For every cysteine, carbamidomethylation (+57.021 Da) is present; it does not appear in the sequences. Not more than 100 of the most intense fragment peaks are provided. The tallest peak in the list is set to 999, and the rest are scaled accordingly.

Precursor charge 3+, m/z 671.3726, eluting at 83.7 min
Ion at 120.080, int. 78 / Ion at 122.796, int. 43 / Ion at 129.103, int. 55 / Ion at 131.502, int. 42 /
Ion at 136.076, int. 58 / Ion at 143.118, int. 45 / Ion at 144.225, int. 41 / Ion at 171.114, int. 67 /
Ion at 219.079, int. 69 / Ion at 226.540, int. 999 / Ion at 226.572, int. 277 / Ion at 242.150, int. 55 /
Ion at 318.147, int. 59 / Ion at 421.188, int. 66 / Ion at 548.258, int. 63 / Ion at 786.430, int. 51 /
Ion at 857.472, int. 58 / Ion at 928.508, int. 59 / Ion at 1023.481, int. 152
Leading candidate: VAAATIASALGSAAANPTDLVK, 60%
Labelled peaks:
y7: 786.430
y8: 857.472
y9: 928.508
b2: 171.114
b3: 242.150
y1-H2O: 129.103
a2: 143.118

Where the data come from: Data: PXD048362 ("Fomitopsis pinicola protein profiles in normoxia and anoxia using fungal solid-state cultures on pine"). Derived from Fomitopsis pinicola. The protein sample was treated with trypsin for digestion. Acquisition was done on Orbitrap Exploris 480.